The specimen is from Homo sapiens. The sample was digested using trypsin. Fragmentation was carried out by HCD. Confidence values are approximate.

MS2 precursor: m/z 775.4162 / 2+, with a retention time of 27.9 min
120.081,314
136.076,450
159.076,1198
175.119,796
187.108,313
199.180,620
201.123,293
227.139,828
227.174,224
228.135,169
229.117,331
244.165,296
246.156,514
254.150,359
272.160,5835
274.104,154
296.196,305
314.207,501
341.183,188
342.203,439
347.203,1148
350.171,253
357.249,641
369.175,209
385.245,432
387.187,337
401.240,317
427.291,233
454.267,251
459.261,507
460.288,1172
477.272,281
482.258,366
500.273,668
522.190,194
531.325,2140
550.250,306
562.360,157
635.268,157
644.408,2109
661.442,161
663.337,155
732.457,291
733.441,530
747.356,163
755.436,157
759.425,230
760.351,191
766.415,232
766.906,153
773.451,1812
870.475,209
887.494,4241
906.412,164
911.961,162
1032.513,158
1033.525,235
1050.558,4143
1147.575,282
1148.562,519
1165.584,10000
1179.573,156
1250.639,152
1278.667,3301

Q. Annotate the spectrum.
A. 1165.584 [y10], 272.160 [b3], 887.494 [y8], 1050.558 [y9], 1278.667 [y11], 531.325 [y5], 644.408 [y6], 773.451 [y7], 159.076 [b2], 460.288 [y4], 347.203 [y3], 175.119 [y1], 500.273 [b5], 357.249 [a4], 199.180 [internal LI-CO], 1148.562 [y10-NH3], 246.156 [y2], 136.076 [imm. Y], 342.203 [internal LID], 385.245 [b4], 482.258 [b5-H2O], 254.150 [b3-H2O], 229.117 [internal ID], 244.165 [a3], 201.123 [internal ID-CO], 1147.575 [y10-H2O], 1033.525 [y9-NH3], 766.415 [precursor-H2O++], 227.174 [internal LI], 870.475 [y8-NH3], 760.351 [b7-NH3], 906.412 [b8], 755.436 [y7-H2O], 663.337 [b6], 766.906 [precursor-NH3++]

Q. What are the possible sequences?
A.
- TGLIDYNQ[+0.9840]LALTAR (firm)